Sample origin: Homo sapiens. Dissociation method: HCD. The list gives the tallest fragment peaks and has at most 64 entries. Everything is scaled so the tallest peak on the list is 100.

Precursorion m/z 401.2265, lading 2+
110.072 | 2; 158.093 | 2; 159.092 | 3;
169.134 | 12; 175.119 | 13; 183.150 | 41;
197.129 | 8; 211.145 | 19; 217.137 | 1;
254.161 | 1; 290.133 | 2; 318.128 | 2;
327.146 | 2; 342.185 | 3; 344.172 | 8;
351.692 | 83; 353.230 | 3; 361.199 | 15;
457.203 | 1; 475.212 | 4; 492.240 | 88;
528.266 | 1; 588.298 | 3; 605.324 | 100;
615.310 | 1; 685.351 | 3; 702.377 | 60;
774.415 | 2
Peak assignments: y4+ = 605.324 | y3+ = 492.240 | y5++ = 351.692 | y5+ = 702.377 | internal-PL-CO = 183.150 | internal-PL = 211.145 | y2+ = 361.199 | y1+ = 175.119 | a2+ = 169.134 | y2-NH3+ = 344.172 | b2+ = 197.129 | y3-NH3+ = 475.212 | internal-PLM = 342.185 | imm. W = 159.092 | y5-NH3+ = 685.351 | y4-NH3+ = 588.298 | internal-MW-CO = 290.133 | y1-NH3+ = 158.093 | internal-MW = 318.128 | internal-PLMW = 528.266
Leading candidate: VPLMWR
Assignment confidence: firm
Molecular formula: C38H60N10O7S; Bonds covered: 5 of 5; Precursor neutral mass: 800.438 Da